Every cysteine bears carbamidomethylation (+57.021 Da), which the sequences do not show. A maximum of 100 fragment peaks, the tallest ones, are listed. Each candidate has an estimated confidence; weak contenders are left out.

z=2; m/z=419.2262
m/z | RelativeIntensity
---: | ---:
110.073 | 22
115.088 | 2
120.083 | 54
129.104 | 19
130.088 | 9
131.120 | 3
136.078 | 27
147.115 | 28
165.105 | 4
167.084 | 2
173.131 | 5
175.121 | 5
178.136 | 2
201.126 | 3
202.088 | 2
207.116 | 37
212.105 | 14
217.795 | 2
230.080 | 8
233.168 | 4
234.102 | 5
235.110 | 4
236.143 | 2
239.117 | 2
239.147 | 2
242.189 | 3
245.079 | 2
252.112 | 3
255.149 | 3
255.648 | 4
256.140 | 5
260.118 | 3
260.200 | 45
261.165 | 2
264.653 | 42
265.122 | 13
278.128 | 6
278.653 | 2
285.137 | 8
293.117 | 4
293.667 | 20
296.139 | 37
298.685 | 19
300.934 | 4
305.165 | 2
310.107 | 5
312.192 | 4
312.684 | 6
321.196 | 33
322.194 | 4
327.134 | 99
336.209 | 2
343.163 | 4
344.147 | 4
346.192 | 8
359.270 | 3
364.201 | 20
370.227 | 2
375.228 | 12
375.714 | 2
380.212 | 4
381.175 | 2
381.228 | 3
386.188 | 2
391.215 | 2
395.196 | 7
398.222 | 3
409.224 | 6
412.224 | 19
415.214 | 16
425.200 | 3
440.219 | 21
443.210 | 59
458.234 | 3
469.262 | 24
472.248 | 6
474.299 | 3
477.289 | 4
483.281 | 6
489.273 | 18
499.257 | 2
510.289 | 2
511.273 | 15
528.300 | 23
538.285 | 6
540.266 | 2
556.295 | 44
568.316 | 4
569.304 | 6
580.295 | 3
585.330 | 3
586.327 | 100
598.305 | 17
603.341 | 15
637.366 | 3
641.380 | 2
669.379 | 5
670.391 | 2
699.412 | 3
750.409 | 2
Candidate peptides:
1. SFEDVLK [95%]
Modified residues: none
Mass error: +11.8 ppm
Intensity explained: 19%
Source protein: Foldase protein PrsA (prsA, A0AAW9K2S6)
Protein positions: 89-95
Organism: Carnobacterium maltaromaticum
Fragment annotation:
| m/z | ion |
|---|---|
| 120.083 | F immonium |
| 260.200 | y2 |
| 207.116 | a2 |
| 147.115 | y1 |
| 129.104 | y1-H2O |
| 603.341 | y5 |
| 130.088 | y1-NH3 |
| 235.110 | b2 |
| 242.189 | y2-H2O |
| 585.330 | y5-H2O |
| 474.299 | y4 |
| 359.270 | y3 |
| 750.409 | y6 |
| 375.714 | y6++ |

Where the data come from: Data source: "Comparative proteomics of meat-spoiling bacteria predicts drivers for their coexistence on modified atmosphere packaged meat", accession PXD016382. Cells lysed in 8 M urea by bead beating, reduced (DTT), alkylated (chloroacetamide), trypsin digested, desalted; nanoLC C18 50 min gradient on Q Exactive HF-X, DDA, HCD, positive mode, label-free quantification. Experimental condition: material: bacterial cells; medium: meat simulation medium; time: exponential growth phase. Digested with trypsin. Which instrument and fragmentation? Q Exactive HF-X and HCD.